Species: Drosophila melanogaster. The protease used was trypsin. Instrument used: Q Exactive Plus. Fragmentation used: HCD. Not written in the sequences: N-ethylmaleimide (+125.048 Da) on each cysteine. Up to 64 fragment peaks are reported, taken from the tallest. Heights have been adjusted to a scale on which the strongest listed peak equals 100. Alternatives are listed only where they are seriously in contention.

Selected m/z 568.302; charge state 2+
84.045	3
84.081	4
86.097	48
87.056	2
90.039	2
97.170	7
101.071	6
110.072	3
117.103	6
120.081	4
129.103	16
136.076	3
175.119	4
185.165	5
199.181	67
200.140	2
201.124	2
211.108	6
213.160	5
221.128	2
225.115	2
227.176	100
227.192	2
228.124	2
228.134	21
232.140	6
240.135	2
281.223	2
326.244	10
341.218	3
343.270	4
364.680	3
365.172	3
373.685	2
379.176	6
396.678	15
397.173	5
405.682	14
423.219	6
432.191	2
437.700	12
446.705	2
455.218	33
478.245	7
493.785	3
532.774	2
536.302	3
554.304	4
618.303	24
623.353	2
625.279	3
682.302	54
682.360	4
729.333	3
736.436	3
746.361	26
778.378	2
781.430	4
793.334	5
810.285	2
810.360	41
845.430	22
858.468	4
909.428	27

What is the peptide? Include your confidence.
1. LLVQGM(+15.99)VM(+15.99)GR (confidence 99%)

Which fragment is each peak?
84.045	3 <immonium Q-NH3>
84.081	4 <unassigned>
86.097	48 <immonium L/I>
87.056	2 <unassigned>
90.039	2 <unassigned>
97.170	7 <unassigned>
101.071	6 <immonium Q>
110.072	3 <unassigned>
117.103	6 <unassigned>
120.081	4 <unassigned>
129.103	16 <unassigned>
136.076	3 <unassigned>
175.119	4 <y_1>
185.165	5 <internal LV-CO>
199.181	67 <a_2>
200.140	2 <internal VQ-CO>
201.124	2 <unassigned>
211.108	6 <unassigned>
213.160	5 <internal LV>
221.128	2 <unassigned>
225.115	2 <unassigned>
227.176	100 <b_2>
227.192	2 <unassigned>
228.124	2 <unassigned>
228.134	21 <internal VQ>
232.140	6 <y_2>
240.135	2 <unassigned>
281.223	2 <unassigned>
326.244	10 <b_3>
341.218	3 <internal LVQ>
343.270	4 <unassigned>
364.680	3 <unassigned>
365.172	3 <unassigned>
373.685	2 <y_7-CH4SO^2+>
379.176	6 <y_3>
396.678	15 <unassigned>
397.173	5 <y_7-NH3^2+>
405.682	14 <y_7^2+>
423.219	6 <y_8-CH4SO^2+>
432.191	2 <internal VQGM(+15.99)>
437.700	12 <unassigned>
446.705	2 <y_8-NH3^2+>
455.218	33 <y_8^2+>
478.245	7 <y_4>
493.785	3 <unassigned>
532.774	2 <unassigned>
536.302	3 <p-CH4SO^2+>
554.304	4 <unassigned>
618.303	24 <y_6-CH4SO>
623.353	2 <unassigned>
625.279	3 <y_5>
682.302	54 <y_6>
682.360	4 <unassigned>
729.333	3 <unassigned>
736.436	3 <unassigned>
746.361	26 <y_7-CH4SO>
778.378	2 <unassigned>
781.430	4 <unassigned>
793.334	5 <y_7-NH3>
810.285	2 <unassigned>
810.360	41 <y_7>
845.430	22 <y_8-CH4SO>
858.468	4 <unassigned>
909.428	27 <y_8>

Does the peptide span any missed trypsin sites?
Zero missed sites.